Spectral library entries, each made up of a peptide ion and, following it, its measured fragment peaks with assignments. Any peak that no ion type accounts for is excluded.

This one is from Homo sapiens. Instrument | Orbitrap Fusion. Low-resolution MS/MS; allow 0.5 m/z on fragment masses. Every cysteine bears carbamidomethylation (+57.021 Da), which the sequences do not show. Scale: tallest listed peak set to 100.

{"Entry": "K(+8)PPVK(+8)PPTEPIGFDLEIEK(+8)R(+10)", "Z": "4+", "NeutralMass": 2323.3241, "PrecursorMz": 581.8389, "peaks": {"185.2": [100, "y1+"],"234.2": [19, "b2+"],"321.3": [50, "y2+"],"403.3": [33, "y6++"],"430.3": [26, "b4+"],"450.3": [38, "y3+"],"563.3": [96, "y4+"],"663.5": [18, "b6+"],"667.8": [23, "y11++"],"692.5": [86, "y5+"],"693.6": [34, "y5+ isotope"],"760.6": [29, "b14++ or b7+"],"805.5": [36, "y6+"],"880.1": [77, "y15++"],"920.5": [32, "y7+"],"1124.6": [66, "y9+"],"1125.6": [37, "y9+ isotope"],"1334.7": [21, "y11+"]}}
Match confidence: 0.99

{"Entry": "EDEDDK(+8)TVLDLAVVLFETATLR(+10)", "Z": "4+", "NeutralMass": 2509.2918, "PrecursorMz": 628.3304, "peaks": {"185.1": [56, "y1+"],"245.0": [19, "b2+"],"298.1": [18, "y2+"],"399.1": [50, "y3+"],"470.3": [43, "y4+"],"571.3": [100, "y5+"],"572.3": [36, "y5+ isotope"],"584.7": [36, "b10++"],"641.2": [38, "b11++"],"667.7": [20, "b12-H2O++"],"677.0": [34, "b12++"],"682.3": [25, "y6-H2O+"],"700.3": [56, "y6+"],"701.3": [26, "y6+ isotope"],"726.4": [17, "b13++"],"829.4": [27, "y7-H2O+"],"847.3": [75, "y7+"],"848.4": [49, "y7+ isotope"],"922.3": [17, "b8-H2O+"],"960.5": [26, "y8+"],"961.6": [21, "y8+ isotope"],"1059.5": [17, "y9+"],"1168.4": [33, "b10+"],"1169.4": [28, "b10+ isotope"],"1352.5": [17, "b12+"]}}
Match confidence: 0.99

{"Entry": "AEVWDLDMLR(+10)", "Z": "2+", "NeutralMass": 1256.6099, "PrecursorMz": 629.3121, "peaks": {"159.1": [36, "immonium W"],"173.1": [50, "a2+"],"183.1": [9, "b2-H2O+"],"185.2": [28, "y1+"],"201.1": [100, "b2+"],"282.2": [9, "b3-H2O+"],"300.1": [17, "b3+"],"429.2": [36, "y3+"],"527.3": [14, "y4-NH3+"],"544.3": [20, "y4+"],"657.4": [53, "y5+"],"658.4": [13, "y5+ isotope"],"772.4": [72, "y6+"],"773.4": [27, "y6+ isotope"],"958.5": [99, "y7+"],"959.4": [47, "y7+ isotope"],"1057.6": [33, "y8+"],"1058.6": [19, "y8+ isotope"]}}
Match confidence: 0.99

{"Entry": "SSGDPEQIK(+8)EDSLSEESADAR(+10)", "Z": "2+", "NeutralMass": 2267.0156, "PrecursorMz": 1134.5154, "peaks": {"185.1": [19, "y1+"],"256.1": [77, "y2+"],"529.2": [15, "y5+"],"573.2": [11, "b6+"],"658.2": [14, "y6+"],"701.3": [24, "b7+"],"787.3": [11, "y7+"],"814.4": [31, "b8+"],"815.4": [14, "b8+ isotope"],"848.5": [17, "y15++"],"874.4": [37, "y8+"],"875.4": [12, "y8+ isotope"],"961.3": [100, "y17++"],"1047.7": [14, "y19++"],"1074.4": [35, "y10+"],"1075.5": [14, "y10+ isotope"],"1125.6": [50, "parent-H2O++"],"1189.5": [26, "y11+"],"1190.5": [13, "y11+ isotope"],"1318.5": [66, "y12+"],"1319.5": [31, "y12+ isotope"],"1454.6": [57, "y13+"],"1455.6": [35, "y13+ isotope"],"1567.7": [28, "y14+"]}}
Match confidence: 0.99

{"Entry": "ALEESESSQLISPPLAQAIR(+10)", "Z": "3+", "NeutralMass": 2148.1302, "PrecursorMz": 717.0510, "peaks": {"157.1": [39, "a2+"],"185.1": [37, "y1+ or b2+"],"389.8": [24, "y7++"],"415.2": [8, "a4+"],"438.2": [55, "y8++"],"497.3": [8, "y4+"],"568.3": [16, "y5+"],"659.2": [10, "b6+"],"681.4": [10, "y6+"],"778.4": [63, "y7+"],"779.5": [19, "y7+ isotope"],"857.4": [8, "y8-H2O+"],"875.5": [83, "y8+"],"876.5": [35, "y8+ isotope"],"944.4": [9, "y9-H2O+ or b9-NH3+"],"961.4": [19, "b9+"],"962.5": [100, "y9+"],"963.5": [43, "y9+ isotope"],"1039.4": [19, "y19++"],"1074.4": [13, "b10+"],"1075.6": [29, "y10+"],"1076.6": [17, "y10+ isotope"]}}
Match confidence: 0.99